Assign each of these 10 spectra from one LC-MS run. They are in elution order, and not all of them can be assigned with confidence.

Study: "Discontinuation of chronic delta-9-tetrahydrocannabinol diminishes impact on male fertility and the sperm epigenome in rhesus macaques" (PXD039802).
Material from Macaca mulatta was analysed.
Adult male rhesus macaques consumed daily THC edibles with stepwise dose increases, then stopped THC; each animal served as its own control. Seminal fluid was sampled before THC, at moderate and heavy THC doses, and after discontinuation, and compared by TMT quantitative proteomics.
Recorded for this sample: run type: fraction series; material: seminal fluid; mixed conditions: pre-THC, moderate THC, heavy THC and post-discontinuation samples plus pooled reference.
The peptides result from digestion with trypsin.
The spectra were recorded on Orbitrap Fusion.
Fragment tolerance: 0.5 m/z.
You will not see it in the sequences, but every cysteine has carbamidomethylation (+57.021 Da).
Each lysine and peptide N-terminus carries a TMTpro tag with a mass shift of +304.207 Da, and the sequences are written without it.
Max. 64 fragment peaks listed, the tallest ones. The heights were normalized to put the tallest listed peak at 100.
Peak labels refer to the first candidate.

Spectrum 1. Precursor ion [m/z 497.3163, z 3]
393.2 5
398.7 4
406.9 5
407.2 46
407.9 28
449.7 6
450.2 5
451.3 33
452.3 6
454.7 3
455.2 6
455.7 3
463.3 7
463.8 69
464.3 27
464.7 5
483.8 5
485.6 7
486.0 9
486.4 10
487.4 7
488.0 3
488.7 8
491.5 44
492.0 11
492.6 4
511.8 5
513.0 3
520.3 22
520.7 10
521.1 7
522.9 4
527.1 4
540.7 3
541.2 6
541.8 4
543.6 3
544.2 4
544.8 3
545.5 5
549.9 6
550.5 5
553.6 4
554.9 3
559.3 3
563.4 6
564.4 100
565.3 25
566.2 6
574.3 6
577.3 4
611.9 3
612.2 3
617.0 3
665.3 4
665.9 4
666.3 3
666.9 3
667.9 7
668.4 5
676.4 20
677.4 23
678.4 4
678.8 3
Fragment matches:
y1	451.3
y2	564.4
y3	677.4
y4++	407.9
b4	676.4
b5++	407.2
b6++	463.8
b7++	520.3
prec-H2O+++	491.5
y1 isotope	452.3
y2 isotope	565.3
y3 isotope	678.4
Candidates, best first:
#1 GSLNHLLK (firm)
Chemical formula: C55[13C]14H118N14[15N]4O17 | Calculated mass: 1488.9273 Da | Order not fixed by the main ion series: G1-N4

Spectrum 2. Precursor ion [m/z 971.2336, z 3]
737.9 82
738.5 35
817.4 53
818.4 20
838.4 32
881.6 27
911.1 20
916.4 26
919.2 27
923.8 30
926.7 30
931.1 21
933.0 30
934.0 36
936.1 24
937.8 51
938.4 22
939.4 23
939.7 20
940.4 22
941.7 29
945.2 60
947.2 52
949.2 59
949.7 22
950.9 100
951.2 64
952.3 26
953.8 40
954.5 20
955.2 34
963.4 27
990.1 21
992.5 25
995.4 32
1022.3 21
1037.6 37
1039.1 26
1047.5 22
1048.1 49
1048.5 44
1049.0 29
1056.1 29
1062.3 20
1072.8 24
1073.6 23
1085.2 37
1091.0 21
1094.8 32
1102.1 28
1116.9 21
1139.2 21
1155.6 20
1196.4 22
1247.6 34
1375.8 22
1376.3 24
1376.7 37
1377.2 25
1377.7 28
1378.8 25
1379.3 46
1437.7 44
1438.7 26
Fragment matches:
y5	838.4
y9	1196.4
y12	1437.7
y15++	1048.1
y19++	1247.6
b5	817.4
b8++	737.9
b13++	937.8
b15++	1037.6
b5 isotope	818.4
y12 isotope	1438.7
Candidates, best first:
#1 ITANLPQKPSGGTSICGGLK (good)
Chemical formula: C109[13C]21H222N28[15N]6O37S | Calculated mass: 2910.6782 Da | Order not fixed by the main ion series: T2-L5, P6-K8, P9-G11, G12-T13, S14-I15, C16-K20

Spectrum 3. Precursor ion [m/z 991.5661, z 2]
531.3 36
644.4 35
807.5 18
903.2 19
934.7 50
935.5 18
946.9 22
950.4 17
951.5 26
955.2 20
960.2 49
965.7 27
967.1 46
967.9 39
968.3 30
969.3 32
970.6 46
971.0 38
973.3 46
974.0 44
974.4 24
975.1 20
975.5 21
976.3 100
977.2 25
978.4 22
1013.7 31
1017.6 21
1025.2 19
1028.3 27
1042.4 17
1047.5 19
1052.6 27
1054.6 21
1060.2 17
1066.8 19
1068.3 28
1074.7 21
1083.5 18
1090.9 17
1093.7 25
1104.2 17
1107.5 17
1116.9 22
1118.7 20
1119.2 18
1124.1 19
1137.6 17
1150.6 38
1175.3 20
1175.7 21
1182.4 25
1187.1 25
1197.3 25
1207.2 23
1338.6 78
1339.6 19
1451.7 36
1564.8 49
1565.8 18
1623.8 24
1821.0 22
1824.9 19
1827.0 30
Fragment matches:
y10	1017.6
y12	1175.7
y13	1338.6
y14	1451.7
y15	1564.8
b2	531.3
b3	644.4
b4	807.5
b6	965.7
b7	1052.6
b13	1623.8
y13 isotope	1339.6
y15 isotope	1565.8
Candidates, best first:
#1 LLIYSASSLQSGVPSR (good)
Chemical formula: C82[13C]7H149N21[15N]2O27 | Calculated mass: 1981.1169 Da | Order not fixed by the main ion series: S5-A6, S8-V13, P14-R16

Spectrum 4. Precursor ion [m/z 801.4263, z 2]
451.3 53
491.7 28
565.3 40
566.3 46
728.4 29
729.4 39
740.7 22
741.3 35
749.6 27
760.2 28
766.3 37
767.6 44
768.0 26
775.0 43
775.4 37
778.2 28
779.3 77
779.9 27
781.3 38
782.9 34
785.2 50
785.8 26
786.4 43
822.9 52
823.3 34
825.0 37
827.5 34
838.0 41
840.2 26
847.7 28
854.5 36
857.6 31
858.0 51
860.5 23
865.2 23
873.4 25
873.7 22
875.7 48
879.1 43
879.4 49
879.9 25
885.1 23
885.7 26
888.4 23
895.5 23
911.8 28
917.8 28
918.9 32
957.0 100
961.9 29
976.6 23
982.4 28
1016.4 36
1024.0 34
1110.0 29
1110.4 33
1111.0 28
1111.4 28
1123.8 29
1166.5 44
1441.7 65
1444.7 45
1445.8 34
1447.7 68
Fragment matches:
y10	1166.5
b6	1016.4
Candidates, best first:
#1 MTFSMNLQLGR (good)
Chemical formula: C63[13C]7H117N17[15N]2O19S2 | Calculated mass: 1600.8390 Da | Order not fixed by the main ion series: T2-N6, L7-R11

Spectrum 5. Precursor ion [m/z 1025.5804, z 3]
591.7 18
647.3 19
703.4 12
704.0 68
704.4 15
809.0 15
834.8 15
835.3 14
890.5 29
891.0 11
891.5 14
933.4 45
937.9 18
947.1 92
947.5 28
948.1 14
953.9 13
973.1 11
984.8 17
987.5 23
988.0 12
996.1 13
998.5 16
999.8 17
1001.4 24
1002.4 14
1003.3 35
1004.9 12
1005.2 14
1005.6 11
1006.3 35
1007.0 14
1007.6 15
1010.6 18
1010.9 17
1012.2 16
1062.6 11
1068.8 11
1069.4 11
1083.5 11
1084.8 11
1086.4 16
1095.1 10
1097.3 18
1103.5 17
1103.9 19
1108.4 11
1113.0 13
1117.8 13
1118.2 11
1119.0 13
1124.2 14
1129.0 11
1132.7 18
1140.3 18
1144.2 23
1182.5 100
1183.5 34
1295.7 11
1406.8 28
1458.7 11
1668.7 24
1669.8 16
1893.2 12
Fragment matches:
y7	1182.5
y7++	591.7
y8	1295.7
y9	1458.7
y11	1668.7
y11++	834.8
y17++	1113.0
b7++	647.3
b8	1406.8
b8++	704.0
b10++	809.0
b11++	890.5
b12	1893.2
b12++	947.1
b13++	996.1
y7 isotope	1183.5
y11 isotope	1669.8
Candidates, best first:
#1 LKAGDTVIPLYIPQCGECK (good)
Chemical formula: C119[13C]21H231N27[15N]6O38S2 | Calculated mass: 3073.7126 Da | Order not fixed by the main ion series: L1-K2, A3-V7, P9-L10, Q14-K19

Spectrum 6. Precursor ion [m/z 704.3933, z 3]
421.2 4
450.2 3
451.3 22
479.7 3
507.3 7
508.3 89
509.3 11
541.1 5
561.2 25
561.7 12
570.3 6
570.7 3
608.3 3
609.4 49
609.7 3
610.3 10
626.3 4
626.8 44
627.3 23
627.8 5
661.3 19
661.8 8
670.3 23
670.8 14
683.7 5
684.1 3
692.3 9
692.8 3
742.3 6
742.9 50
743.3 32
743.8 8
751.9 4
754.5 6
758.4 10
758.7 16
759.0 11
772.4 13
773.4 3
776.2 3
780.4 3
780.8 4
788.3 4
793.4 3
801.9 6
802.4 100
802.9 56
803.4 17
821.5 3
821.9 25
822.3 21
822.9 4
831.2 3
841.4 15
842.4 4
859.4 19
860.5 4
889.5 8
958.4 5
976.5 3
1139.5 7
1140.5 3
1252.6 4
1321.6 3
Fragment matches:
y1	451.3
y2	508.3
y3	609.4
y4	772.4
y5	859.4
b5	889.5
b6	976.5
b7	1139.5
b7++	570.3
b8	1252.6
b8++	626.8
b9++	670.3
b10++	751.9
b11++	802.4
y5-H2O	841.4
b6-H2O++	479.7
b7-H2O++	561.2
b10-H2O++	742.9
b11-H2O++	793.4
b12-H2O++	821.9
y9++ or b9-H2O++	661.3
y2 isotope	509.3
y4 isotope	773.4
y5 isotope	860.5
b7 isotope	1140.5
Candidates, best first:
#1 GLEWVSYISYTGK (firm)
Chemical formula: C87[13C]14H153N17[15N]4O27 | Calculated mass: 2110.1596 Da | Order not fixed by the main ion series: G1-V5

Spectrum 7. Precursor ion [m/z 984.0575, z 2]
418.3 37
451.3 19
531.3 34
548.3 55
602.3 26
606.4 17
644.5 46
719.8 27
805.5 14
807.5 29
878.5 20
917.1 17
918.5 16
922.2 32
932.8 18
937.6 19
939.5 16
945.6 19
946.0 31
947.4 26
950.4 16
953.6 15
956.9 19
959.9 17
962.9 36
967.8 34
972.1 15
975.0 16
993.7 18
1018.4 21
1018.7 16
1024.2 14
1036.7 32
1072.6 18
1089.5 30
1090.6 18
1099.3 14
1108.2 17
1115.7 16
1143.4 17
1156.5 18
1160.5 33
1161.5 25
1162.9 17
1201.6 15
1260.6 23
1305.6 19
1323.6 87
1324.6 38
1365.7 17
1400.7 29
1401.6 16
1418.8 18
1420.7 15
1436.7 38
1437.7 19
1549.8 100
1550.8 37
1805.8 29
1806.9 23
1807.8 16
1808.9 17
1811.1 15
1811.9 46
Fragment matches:
y6	602.3
y10	1018.4
y11	1089.5
y12	1160.5
y13	1323.6
y14	1436.7
y15	1549.8
b1	418.3
b2	531.3
b3	644.5
b4	807.5
b5	878.5
b7	1036.7
b10	1365.7
y13-H2O	1305.6
y14-H2O	1418.8
prec-H2O++	975.0
y11 isotope	1090.6
y12 isotope	1161.5
y13 isotope	1324.6
y14 isotope	1437.7
y15 isotope	1550.8
Candidates, best first:
#1 LLIYAASSLESGVPSR (firm)
Chemical formula: C82[13C]7H148N20[15N]2O27 | Calculated mass: 1966.1060 Da | Order not fixed by the main ion series: S8-E10, S11-R16

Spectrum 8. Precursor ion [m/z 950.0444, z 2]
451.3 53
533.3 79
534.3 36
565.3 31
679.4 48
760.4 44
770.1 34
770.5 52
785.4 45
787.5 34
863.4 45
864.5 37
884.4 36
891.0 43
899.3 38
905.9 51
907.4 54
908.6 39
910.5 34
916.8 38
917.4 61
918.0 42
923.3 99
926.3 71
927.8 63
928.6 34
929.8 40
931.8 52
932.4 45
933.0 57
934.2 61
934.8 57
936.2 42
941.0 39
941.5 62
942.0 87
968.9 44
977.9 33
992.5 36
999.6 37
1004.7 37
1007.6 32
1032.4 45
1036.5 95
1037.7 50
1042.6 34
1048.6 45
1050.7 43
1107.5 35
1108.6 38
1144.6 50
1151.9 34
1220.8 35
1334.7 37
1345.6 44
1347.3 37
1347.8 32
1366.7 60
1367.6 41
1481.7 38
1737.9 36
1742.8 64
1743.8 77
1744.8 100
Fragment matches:
y1	451.3
y2	565.3
y3	679.4
y5	863.4
y6	992.5
y9	1366.7
y10	1481.7
b2	533.3
b4	760.4
b5	907.4
b6	1036.5
b7	1107.5
b9	1334.7
prec-H2O++	941.0
b2 isotope	534.3
b5 isotope	908.6
b6 isotope	1037.7
y9 isotope	1367.6
Candidates, best first:
#1 LDNLFEALNNK (firm)
Chemical formula: C73[13C]14H141N17[15N]4O25 | Calculated mass: 1898.0759 Da | Order not fixed by the main ion series: N3-L4

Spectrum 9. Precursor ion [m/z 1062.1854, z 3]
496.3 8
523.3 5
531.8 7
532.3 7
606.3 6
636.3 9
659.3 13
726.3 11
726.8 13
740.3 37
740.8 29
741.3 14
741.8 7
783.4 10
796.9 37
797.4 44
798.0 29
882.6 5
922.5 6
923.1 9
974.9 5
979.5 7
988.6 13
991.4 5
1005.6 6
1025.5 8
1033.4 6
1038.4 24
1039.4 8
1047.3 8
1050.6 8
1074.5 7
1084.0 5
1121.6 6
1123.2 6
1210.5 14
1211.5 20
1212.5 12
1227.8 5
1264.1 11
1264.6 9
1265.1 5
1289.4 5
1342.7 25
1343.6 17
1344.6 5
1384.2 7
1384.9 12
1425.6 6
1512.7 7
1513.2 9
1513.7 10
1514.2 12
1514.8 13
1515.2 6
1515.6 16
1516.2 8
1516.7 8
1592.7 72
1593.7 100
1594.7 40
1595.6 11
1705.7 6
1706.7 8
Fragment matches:
y5	659.3
y8	1038.4
y10	1210.5
y14	1592.7
y15	1705.7
y19+++	726.3
b2	523.3
b3	636.3
b6	922.5
b9	1211.5
b10	1342.7
b11++	740.3
b18++	1074.5
y20-H2O++	1123.2
b7-H2O	991.4
y14++ or b12++	796.9
y8 isotope	1039.4
b9 isotope	1212.5
b10 isotope	1343.6
Candidates, best first:
#1 AFISQASAMMHLPATIGDYTDFYSSR (good)
Chemical formula: C136[13C]7H215N33[15N]2O43S2 | Calculated mass: 3183.5330 Da | Order not fixed by the main ion series: A1-F2, S4-A6, A8-M9, P13-I16, G17-D18, Y19-D21, F22-R26

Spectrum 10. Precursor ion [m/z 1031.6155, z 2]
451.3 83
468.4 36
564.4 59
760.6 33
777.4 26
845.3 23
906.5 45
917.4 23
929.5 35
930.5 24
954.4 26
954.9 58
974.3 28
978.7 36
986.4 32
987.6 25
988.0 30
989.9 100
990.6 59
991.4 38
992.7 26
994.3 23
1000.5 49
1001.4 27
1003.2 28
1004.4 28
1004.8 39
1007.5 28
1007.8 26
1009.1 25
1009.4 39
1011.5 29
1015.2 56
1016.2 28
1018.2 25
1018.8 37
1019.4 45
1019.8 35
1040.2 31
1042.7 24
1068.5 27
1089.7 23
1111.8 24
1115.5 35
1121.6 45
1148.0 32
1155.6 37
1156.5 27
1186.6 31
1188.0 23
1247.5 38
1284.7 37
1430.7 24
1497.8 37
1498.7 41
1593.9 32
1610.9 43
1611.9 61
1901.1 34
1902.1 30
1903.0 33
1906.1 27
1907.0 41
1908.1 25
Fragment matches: nothing assigned
Candidates, best first: no reliable match